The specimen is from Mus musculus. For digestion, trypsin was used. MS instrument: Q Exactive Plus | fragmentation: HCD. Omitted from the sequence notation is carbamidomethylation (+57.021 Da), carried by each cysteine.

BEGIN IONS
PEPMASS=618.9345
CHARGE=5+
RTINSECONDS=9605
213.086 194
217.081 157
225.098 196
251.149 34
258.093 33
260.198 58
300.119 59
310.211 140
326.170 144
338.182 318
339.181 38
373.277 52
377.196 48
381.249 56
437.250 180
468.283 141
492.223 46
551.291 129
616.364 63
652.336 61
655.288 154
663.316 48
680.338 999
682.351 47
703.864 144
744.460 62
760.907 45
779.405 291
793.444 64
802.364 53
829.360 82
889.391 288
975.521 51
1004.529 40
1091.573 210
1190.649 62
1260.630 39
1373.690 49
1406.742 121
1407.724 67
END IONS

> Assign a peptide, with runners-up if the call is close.
SHLVNEVPVLASPDLLSEVSEMKQDLIK, probability 99%

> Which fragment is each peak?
{"680.338": "b6+", "338.182": "b3+", "779.405": "b7+", "1091.573": "y9+", "225.098": "b2+", "213.086": "PD internal", "437.250": "b4+", "217.081": "SE internal", "703.864": "y12++", "326.170": "EVP internal", "468.283": "PVLAS internal", "310.211": "PVL internal", "551.291": "b5+", "1407.724": "b26-NH3++", "616.364": "y5+", "744.460": "y6+", "1190.649": "y10+", "652.336": "a6+", "300.119": "SPD internal", "260.198": "y2+", "381.249": "PVLA internal", "373.277": "y3+", "975.521": "b9+", "663.316": "b6-NH3+", "1004.529": "y8+", "251.149": "HL internal"}

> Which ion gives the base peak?
The annotation at m/z 680.338 is b6+, which stands for the first 6 residues (SHLVNE), charge 1+.

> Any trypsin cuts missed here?
1, C-terminal to K23.

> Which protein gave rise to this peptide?
Ankyrin-2 (Ank2, Q8C8R3), residues 1456 to 1483.